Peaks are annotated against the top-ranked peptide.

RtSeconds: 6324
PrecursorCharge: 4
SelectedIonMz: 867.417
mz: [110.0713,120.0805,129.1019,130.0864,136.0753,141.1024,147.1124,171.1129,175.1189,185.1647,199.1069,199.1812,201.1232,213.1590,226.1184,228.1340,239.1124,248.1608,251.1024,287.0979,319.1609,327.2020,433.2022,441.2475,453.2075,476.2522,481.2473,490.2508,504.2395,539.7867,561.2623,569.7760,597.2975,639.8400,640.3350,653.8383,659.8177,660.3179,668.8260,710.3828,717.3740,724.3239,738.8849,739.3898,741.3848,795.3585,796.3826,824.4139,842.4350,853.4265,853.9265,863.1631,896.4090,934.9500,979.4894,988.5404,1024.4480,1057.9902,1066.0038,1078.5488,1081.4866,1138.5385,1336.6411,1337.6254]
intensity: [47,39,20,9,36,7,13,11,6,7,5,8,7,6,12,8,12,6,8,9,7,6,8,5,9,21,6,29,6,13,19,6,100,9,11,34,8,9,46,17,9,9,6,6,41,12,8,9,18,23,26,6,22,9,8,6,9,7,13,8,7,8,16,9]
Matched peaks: {"y1": 147.11, "y3": 319.16, "y4": 433.20, "y5": 504.24, "y6": 561.26, "y7": 724.32, "y8": 795.36, "y9": 896.41, "y11": 1138.54, "y11 2+": 569.78, "y13": 1336.64, "y13 2+": 668.83, "y19 2+": 1024.45, "b6": 741.38, "b7": 842.44, "b8": 979.49, "b8 2+": 490.25, "b9": 1078.55, "b9 2+": 539.79, "b10 2+": 597.30, "b11 2+": 653.84, "b12 2+": 710.38, "b13 2+": 738.88, "b15 2+": 853.43, "b16 2+": 934.95, "b18 2+": 1066.00, "y1-H2O": 129.10, "y1-NH3": 130.09, "y13-H2O 2+": 659.82, "y13-NH3 2+": 660.32, "b7-H2O": 824.41, "b8-H2O 2+": 481.25, "precursor-NH3 4+": 863.16, "internal LG": 171.11, "internal PT": 199.11, "internal TH": 239.11, "internal GND": 287.10, "internal PTGK[Carbamidomethyl]": 441.25, "internal DTHV": 453.21, "immonium H": 110.07, "immonium F": 120.08, "immonium Y": 136.08, "b13 2+ iso1": 739.39, "b15 2+ iso1": 853.93}
Leading candidate: LRDIQDTHVDLLGNDYFDPTGK[Carbamidomethyl]TAYGANGDK
Estimated confidence: fair
Measured neutral mass: 3465.639 Da

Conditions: Peptides were generated by digestion with trypsin. Setup: Q Exactive, HCD.